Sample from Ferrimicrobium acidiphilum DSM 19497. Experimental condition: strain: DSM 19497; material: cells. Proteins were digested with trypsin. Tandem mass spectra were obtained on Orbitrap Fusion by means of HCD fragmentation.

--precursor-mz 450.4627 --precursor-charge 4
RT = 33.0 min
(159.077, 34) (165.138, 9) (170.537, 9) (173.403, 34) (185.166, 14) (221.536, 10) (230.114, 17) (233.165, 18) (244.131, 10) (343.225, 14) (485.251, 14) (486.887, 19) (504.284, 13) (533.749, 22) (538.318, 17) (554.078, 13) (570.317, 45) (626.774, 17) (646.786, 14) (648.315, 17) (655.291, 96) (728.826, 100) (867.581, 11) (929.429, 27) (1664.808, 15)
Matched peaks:
| m/z | ion |
|---|---|
| 485.251 | y3 +YFR |
| 648.315 | y4 +Y |
| 929.429 | y7 +SGH |
| 533.749 | y8²⁺ +H |
| 626.774 | y10²⁺ +GE |
| 655.291 | y11²⁺ +G |
| 728.826 | y12²⁺ +F |
| 159.077 | b2 +TG |
| 230.114 | b3 +A |
Rank 1: TGAIFGGEHSGHYYFR (confidence 99%)
Mods: none; Chemical formula: C83H111N23O23; From protein: Phosphomannomutase/phosphoglucomutase (algC, A0A0D8FVV0); Protein positions: 314-329; Species: Ferrimicrobium acidiphilum; Measured neutral mass: 1797.822 Da; Residues whose order the peaks leave open: T1-G2, G7-E8, S10-H12, Y14-R16